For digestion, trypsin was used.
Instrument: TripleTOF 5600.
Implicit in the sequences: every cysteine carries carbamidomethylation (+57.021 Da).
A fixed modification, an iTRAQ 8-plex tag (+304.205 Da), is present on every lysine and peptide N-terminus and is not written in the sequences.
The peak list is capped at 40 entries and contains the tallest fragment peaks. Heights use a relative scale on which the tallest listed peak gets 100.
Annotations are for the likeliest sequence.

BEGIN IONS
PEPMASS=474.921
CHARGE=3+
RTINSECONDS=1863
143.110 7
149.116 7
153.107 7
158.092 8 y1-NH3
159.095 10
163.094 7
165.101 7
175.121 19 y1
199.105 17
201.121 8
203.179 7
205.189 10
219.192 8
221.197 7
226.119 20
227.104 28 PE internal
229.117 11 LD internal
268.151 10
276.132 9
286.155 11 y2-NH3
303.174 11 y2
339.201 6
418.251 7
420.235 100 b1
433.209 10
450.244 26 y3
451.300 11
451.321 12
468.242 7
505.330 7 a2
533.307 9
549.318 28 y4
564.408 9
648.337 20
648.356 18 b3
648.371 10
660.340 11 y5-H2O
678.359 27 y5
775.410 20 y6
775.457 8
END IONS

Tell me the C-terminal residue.
Arginine (R).

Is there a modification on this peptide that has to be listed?
Modifications to report: none.

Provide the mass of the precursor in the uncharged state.
Neutral mass: 1421.741 Da; formula: (m/z − 1.00728) × 3.

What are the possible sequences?
* DLDPEVFQR (99%)

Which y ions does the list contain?
y1, y2, y3, y4, y5 and y6.

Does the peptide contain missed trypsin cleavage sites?
No missed cleavages.